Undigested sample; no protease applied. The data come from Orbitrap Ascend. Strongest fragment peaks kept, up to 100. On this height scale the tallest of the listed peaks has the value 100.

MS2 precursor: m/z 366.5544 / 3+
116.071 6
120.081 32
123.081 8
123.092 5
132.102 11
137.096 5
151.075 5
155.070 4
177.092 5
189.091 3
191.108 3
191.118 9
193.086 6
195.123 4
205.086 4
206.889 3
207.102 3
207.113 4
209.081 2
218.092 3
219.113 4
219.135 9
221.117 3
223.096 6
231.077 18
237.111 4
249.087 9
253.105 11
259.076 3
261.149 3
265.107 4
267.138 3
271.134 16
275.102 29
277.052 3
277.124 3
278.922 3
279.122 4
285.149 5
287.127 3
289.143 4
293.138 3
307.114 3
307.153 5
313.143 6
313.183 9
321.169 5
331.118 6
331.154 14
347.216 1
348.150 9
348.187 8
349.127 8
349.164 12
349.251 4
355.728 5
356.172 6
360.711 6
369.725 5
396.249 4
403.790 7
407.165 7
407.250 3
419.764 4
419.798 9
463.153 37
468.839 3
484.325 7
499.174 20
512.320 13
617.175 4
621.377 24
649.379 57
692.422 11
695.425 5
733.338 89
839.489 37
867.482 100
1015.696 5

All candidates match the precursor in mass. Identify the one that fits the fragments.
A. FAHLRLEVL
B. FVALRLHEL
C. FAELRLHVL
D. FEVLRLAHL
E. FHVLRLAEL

It's A: FAHLRLEVL.

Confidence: 98%
Marked peaks: {"b7": 867.482, "a7": 839.489, "F immonium": 120.081, "internal-LRLE": 512.320, "y1": 132.102, "a2": 191.118, "b5++": 313.183, "b3": 356.172, "b6++": 369.725, "b2": 219.113, "internal-HLR": 407.250}